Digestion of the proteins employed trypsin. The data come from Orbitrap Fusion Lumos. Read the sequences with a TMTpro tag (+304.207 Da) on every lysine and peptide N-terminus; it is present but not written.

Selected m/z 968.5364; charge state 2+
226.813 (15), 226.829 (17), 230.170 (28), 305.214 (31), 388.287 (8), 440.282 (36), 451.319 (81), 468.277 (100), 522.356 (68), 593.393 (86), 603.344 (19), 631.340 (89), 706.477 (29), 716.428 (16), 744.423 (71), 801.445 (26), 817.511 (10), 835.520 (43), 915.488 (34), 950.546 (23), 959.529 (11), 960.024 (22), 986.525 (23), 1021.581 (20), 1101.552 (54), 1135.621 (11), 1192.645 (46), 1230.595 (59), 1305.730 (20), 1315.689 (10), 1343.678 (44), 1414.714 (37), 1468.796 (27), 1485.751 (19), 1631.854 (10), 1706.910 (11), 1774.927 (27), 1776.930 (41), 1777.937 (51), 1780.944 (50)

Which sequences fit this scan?
#1 YYLGNADEIAAK | 99%

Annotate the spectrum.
{"b(1)": 468.277, "b(2)": 631.340, "y(3)": 593.393, "y(1)": 451.319, "b(3)": 744.423, "y(2)": 522.356, "b(8)": 1230.595, "b(7)": 1101.552, "y(9)": 1192.645, "b(9)": 1343.678, "y(5)": 835.520, "b(10)": 1414.714, "a(1)": 440.282, "b(5)": 915.488, "tag ion": 305.214, "y(4)": 706.477, "y(11)": 1468.796, "b(4)": 801.445, "b(6)": 986.525, "y(6)": 950.546, "precursor-NH3^2+": 960.024, "y(7)": 1021.581, "y(10)": 1305.730, "b(11)": 1485.751, "a(2)": 603.344, "a(3)": 716.428, "y(8)": 1135.621, "precursor-H2O^2+": 959.529, "a(9)": 1315.689, "y(5)-H2O": 817.511}

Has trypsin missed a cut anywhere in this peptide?
No missed cleavages.

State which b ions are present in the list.
b1, b2, b3, b4, b5, b6, b7, b8, b9, b10 and b11.

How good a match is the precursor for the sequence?
A theoretical m/z of 968.5372 puts the error at -0.8 ppm.